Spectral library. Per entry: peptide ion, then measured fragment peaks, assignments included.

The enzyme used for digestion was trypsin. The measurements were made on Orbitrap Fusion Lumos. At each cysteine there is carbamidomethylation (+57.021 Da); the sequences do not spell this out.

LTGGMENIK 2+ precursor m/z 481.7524
* peak 104.052 5 immonium M
* peak 110.071 9
* peak 125.107 7
* peak 129.102 5 y1-18
* peak 131.081 4 int TG-28
* peak 142.122 21
* peak 147.112 6 y1
* peak 152.106 11
* peak 159.076 5 int TG
* peak 169.134 8
* peak 178.191 6
* peak 178.211 8
* peak 187.144 50 a2
* peak 197.103 4
* peak 197.128 4 b2-18
* peak 215.139 17 b2
* peak 260.197 7 y2
* peak 265.093 14
* peak 357.214 5 y3-17
* peak 374.238 13 y3
* peak 375.133 6 int MEN
* peak 378.177 6
* peak 425.210 6 y8^2+
* peak 447.194 4
* peak 472.151 3
* peak 489.171 7
* peak 503.284 12 y4
* peak 557.238 5
* peak 574.263 4
* peak 585.233 4
* peak 590.224 4
* peak 602.256 9
* peak 634.324 5 y5
* peak 691.343 16 y6
* peak 703.304 4 b7
* peak 748.364 100 y7
* peak 831.397 5 y8-18
* peak 849.412 54 y8
* peak 859.395 10
* peak 961.476 4
Confidence: 0.99

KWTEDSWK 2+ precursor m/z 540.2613
* peak 101.107 5 a1
* peak 129.102 83 y1-18
* peak 130.065 5
* peak 130.086 13 y1-17
* peak 139.086 7
* peak 147.113 22 y1
* peak 151.086 3
* peak 159.091 33 immonium W
* peak 168.113 3
* peak 170.060 5
* peak 270.159 9
* peak 274.118 3 int SW
* peak 287.186 4 a2
* peak 298.154 20 b2-17
* peak 315.181 8 b2
* peak 316.165 3 y2-17
* peak 333.191 16 y2
* peak 346.124 3 int TED
* peak 415.145 3
* peak 420.223 28 y3
* peak 433.156 6 int TEDS
* peak 531.257 5 p-18^2+
* peak 531.749 20 p-17^2+
* peak 532.260 6
* peak 535.249 14 y4
* peak 591.240 5
* peak 601.219 8
* peak 619.231 5
* peak 660.297 9 b5
* peak 664.291 14 y5
* peak 747.326 11 b6
* peak 765.339 93 y6
* peak 777.317 3
* peak 850.409 7
* peak 905.408 4 a7
* peak 916.382 3 b7-17
* peak 933.408 19 b7
* peak 951.420 100 y7
* peak 1044.484 4
* peak 1079.515 65 p
Confidence: 0.99